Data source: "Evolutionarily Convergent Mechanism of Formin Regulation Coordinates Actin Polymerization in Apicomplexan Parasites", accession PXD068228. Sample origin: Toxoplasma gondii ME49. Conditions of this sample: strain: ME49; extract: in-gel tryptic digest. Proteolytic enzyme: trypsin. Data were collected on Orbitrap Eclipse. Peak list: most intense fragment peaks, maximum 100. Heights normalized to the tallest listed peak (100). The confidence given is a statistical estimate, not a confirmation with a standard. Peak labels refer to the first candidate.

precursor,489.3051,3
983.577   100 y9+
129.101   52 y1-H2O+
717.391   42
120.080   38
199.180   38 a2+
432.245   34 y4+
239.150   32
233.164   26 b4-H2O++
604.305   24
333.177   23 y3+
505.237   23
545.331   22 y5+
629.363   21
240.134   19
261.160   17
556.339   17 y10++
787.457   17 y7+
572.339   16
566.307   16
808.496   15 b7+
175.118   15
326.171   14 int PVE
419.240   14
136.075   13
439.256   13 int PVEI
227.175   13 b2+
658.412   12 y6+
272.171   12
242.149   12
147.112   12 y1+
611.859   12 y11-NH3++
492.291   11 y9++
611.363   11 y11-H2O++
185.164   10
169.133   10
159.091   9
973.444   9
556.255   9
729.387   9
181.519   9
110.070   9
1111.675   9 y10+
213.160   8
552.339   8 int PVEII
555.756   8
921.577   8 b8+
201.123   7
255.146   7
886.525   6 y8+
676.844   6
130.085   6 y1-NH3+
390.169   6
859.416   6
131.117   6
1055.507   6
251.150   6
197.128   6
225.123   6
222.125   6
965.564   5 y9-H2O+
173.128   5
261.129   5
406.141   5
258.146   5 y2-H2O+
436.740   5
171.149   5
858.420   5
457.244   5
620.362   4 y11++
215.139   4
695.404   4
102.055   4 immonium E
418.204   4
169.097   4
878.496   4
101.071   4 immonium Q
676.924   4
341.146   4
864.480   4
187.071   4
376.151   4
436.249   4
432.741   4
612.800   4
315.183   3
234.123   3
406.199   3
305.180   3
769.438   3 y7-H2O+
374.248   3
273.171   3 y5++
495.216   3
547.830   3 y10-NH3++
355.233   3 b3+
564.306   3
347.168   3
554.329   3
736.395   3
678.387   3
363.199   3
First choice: ILQKPVEIIVGEK (prob. 0.99)
PTMs: none | Calculated monoisotopic mass: 1464.8916 Da | Mass error: +1.3 ppm | Matched intensity: 46% | Bonds covered: 10 of 12 | Organism: Toxoplasma gondii | Order not fixed by the main ion series: G11-E12